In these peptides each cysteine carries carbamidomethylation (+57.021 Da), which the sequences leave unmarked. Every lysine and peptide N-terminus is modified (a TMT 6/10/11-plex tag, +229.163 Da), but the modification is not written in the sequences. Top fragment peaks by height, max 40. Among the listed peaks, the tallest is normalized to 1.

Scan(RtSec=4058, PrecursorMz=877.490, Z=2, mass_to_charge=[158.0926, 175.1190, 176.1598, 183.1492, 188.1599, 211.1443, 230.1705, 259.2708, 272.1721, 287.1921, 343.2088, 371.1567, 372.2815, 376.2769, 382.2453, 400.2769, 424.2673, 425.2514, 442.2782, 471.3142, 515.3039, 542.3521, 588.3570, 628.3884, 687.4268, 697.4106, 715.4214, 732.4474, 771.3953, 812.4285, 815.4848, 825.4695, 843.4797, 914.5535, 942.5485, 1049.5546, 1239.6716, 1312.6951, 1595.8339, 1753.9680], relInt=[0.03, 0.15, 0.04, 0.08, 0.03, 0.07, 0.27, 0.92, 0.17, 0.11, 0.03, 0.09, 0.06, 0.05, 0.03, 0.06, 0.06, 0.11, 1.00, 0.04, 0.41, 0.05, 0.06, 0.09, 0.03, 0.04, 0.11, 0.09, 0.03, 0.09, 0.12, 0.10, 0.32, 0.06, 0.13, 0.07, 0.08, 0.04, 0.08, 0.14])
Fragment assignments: 175.12 (y1), 442.28 (y4), 812.43 (y8), 1239.67 (y12), 287.19 (b1), 400.28 (b2), 515.30 (b3), 628.39 (b4), 715.42 (b5), 843.48 (b6), 942.55 (b7), 1312.70 (b11), 158.09 (y1-NH3), 424.27 (y4-H2O), 425.25 (y4-NH3), 697.41 (b5-H2O), 825.47 (b6-H2O), 372.28 (a2), 687.43 (a5), 815.48 (a6), 914.55 (a7), 1753.97 (prec), 183.15 (int. PL-CO), 211.14 (int. PL), 371.16 (int. PTGD), 230.17 (whole tag)
Top hit: GIDLSQVPTGDPLGR
Est. probability: 99%
Not ruled out: n/a
Calculated monoisotopic mass: 1752.9573 Da
Explained intensity: 69%
Bond coverage: 9 of 14
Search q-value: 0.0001
Protein match: Dihydrolipoyllysine-residue succinyltransferase component of 2-oxoglutarate dehydrogenase complex (odhB, P16263)
Neutral mass: 1752.965 Da

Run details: The origin of the sample is Bacillus subtilis PY79. Sample details: strain: PY79; material: mature spores; extract: high pH reversed-phase peptide fraction; fraction: 4. Proteolysis was carried out with trypsin. The experiment used Orbitrap Fusion as its mass spectrometer.